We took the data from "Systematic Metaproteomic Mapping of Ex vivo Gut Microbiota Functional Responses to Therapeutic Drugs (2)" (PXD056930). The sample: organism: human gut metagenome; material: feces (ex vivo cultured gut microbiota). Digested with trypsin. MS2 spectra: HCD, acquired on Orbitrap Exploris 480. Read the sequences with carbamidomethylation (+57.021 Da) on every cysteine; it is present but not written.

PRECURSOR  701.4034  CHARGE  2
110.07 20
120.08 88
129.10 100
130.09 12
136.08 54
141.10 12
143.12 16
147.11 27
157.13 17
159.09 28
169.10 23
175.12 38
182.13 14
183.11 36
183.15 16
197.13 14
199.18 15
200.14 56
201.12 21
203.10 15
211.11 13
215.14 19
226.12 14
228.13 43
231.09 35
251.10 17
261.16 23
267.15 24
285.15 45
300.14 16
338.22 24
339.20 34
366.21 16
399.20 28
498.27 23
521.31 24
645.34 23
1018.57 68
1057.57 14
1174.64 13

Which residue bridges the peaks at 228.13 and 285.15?
It works out to 57.02, which fits glycine (G) (residue mass 57.02).

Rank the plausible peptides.
- QVGVPAMVVFLNK [99%]

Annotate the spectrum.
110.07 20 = unassigned
120.08 88 = immonium F
129.10 100 = y1-H2O
130.09 12 = y1-NH3
136.08 54 = unassigned
141.10 12 = unassigned
143.12 16 = unassigned
147.11 27 = y1
157.13 17 = unassigned
159.09 28 = unassigned
169.10 23 = unassigned
175.12 38 = unassigned
182.13 14 = unassigned
183.11 36 = unassigned
183.15 16 = unassigned
197.13 14 = unassigned
199.18 15 = unassigned
200.14 56 = a2
201.12 21 = unassigned
203.10 15 = unassigned
211.11 13 = b2-NH3
215.14 19 = unassigned
226.12 14 = unassigned
228.13 43 = b2
231.09 35 = unassigned
251.10 17 = unassigned
261.16 23 = y2
267.15 24 = b3-H2O
285.15 45 = b3
300.14 16 = int. PAM
338.22 24 = unassigned
339.20 34 = unassigned
366.21 16 = b4-H2O
399.20 28 = int. VPAM
498.27 23 = int. PAMVV
521.31 24 = y4
645.34 23 = unassigned
1018.57 68 = y9
1057.57 14 = unassigned
1174.64 13 = unassigned

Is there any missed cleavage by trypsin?
Zero missed sites.

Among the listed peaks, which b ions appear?
b2 and b3.

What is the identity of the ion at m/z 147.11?
Ion: y1. m/z: 147.11. Corresponds to the last residue (K), charge 1+.